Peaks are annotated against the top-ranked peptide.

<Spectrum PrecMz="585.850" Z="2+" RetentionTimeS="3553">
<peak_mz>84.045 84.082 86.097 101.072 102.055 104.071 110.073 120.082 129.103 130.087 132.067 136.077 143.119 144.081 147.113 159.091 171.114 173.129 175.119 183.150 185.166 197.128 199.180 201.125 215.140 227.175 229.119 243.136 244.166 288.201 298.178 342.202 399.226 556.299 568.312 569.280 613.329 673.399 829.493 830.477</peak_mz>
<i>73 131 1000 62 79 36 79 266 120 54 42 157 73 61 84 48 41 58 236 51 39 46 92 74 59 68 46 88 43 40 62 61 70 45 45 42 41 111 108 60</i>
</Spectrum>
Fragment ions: y1 at 175.119 | y2 at 288.201 | y7 at 673.399 | y9 at 829.493 | b2 at 243.136 | b3 at 342.202 | b4 at 399.226 | a1 at 102.055 | a2 at 215.140 | int(LG-28) at 143.119 | int(LG) at 171.114 | int(SL-28) at 173.129 | int(SL) at 201.125 | immonium L/I at 86.097
Candidates, best first:
#1 [Formyl]-TLVGVGASLGLR (prob. 75%)
Observed mass: 1169.685 Da

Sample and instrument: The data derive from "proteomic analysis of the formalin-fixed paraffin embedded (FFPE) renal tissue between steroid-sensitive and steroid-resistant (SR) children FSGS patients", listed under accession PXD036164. The sample analysed here came from Homo sapiens. The sample was digested using trypsin. Note that the data were acquired on Q Exactive HF with HCD fragmentation.